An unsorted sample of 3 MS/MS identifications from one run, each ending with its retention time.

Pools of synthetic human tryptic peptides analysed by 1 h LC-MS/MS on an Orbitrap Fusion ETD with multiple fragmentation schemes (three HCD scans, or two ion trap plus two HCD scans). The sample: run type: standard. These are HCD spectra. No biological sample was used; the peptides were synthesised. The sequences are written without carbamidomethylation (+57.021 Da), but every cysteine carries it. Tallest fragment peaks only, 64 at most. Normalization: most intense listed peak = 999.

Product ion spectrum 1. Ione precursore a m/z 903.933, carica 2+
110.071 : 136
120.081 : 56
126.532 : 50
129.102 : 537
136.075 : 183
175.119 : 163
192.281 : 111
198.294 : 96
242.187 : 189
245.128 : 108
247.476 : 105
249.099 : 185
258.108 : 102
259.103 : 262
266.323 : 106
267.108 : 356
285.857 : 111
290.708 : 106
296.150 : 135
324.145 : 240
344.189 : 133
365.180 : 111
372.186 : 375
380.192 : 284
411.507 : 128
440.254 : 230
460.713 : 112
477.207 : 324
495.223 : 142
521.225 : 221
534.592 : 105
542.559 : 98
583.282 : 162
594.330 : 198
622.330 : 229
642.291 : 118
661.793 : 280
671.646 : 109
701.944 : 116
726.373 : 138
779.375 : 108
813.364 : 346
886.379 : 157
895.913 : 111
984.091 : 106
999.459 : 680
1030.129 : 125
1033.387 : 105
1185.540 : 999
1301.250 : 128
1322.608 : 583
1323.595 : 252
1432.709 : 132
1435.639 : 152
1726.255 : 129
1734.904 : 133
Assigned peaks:
| m/z | ion |
|---|---|
| 175.119 | y1 +R |
| 583.282 | y5 |
| 813.364 | y7 +TE |
| 999.459 | y8 +W |
| 1185.540 | y9 +W |
| 1322.608 | y10 +H |
| 661.793 | y10^2 |
| 259.103 | b3 +SGN |
| 372.186 | b4 +L |
| 622.330 | b6 +LH |
| 245.128 | y2-17 |
| 495.223 | y4-17 |
| 344.189 | a4 |
| 594.330 | a6 |
| 296.150 | HW-28 internal |
| 324.145 | HW internal |
| 110.071 | H immonium |
| 136.075 | Y immonium |
Ranked matches:
#1 SGNLLHWWTEASYSR (99%)
Recorded at 44.1 min

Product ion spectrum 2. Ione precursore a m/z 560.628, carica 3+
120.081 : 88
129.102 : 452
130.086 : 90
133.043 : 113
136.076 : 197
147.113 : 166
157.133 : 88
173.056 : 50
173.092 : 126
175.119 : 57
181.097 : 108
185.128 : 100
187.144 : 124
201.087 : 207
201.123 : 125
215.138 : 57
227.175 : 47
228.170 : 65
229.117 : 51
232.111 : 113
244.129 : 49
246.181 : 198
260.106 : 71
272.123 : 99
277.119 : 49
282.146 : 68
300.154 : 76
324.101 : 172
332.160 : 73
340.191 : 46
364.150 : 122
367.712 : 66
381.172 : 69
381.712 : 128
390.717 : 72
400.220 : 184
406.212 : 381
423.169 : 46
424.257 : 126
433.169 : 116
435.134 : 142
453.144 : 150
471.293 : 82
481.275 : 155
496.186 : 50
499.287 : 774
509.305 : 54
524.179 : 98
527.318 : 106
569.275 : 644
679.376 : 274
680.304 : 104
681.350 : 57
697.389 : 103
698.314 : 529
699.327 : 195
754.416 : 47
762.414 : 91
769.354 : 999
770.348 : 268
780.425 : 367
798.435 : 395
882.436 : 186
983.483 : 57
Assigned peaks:
| m/z | ion |
|---|---|
| 147.113 | y1 +K |
| 246.181 | y2 +V |
| 406.212 | y3 +C |
| 569.275 | y4 +Y |
| 698.314 | y5 +E |
| 769.354 | y6 +A |
| 882.436 | y7 +L |
| 983.483 | y8 +T |
| 754.416 | y13^2 |
| 173.056 | b2 +DG |
| 272.123 | b3 +V |
| 400.220 | b4 +K |
| 499.287 | b5 +V |
| 697.389 | b7 +PT |
| 798.435 | b8 +T |
| 129.102 | y1-18 |
| 130.086 | y1-17 |
| 228.170 | y2-18 |
| 680.304 | y5-18 |
| 481.275 | b5-18 |
| 679.376 | b7-18 |
| 340.191 | b7-18^2 |
| 780.425 | b8-18 |
| 390.717 | b8-18^2 |
| 244.129 | a3 |
| 471.293 | a5 |
| 157.133 | LA-28 internal |
| 173.092 | AE-28 internal |
| 185.128 | LA internal |
| 187.144 | TL-28 internal |
| 201.087 | AE internal |
| 215.138 | TL internal |
| 232.111 | CV-28 internal |
| 260.106 | CV internal |
| 282.146 | PTT-18 internal |
| 300.154 | PTT internal |
| 324.101 | YC internal |
| 364.150 | AEY internal |
| 423.169 | YCV internal |
| 435.134 | EYC-18 internal |
| 453.144 | EYC internal |
| 524.179 | AEYC internal |
| 133.043 | C(cam) immonium |
| 136.076 | Y immonium |
Ranked matches:
#1 DGVKVPTTLAEYCVK (99%)
Recorded at 36.1 min

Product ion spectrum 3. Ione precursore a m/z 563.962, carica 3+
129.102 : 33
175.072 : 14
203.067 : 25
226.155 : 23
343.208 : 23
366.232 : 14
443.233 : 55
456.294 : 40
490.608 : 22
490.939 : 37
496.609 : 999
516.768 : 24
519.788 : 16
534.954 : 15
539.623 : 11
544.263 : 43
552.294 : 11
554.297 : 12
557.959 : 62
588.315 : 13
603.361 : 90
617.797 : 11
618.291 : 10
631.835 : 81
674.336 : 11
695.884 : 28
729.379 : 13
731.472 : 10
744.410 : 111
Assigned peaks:
| m/z | ion |
|---|---|
| 343.208 | y3 +APR |
| 456.294 | y4 +L |
| 603.361 | y5 +F |
| 366.232 | y6^2 +K |
| 519.788 | y9^2 +GSY |
| 588.315 | y10^2 +H |
| 631.835 | y11^2 +S |
| 695.884 | y12^2 +K |
| 744.410 | y13^2 +P |
| 496.609 | y13^3 |
| 534.954 | y14^3 +D |
| 203.067 | b2 +SD |
| 544.263 | b10^2 |
| 617.797 | b11^2 +F |
| 674.336 | b12^2 +L |
| 175.072 | a2 |
| 557.959 | p-18^3 |
Ranked matches:
#1 SDPKSHGSYKFLAPR (99%)
Recorded at 21.5 min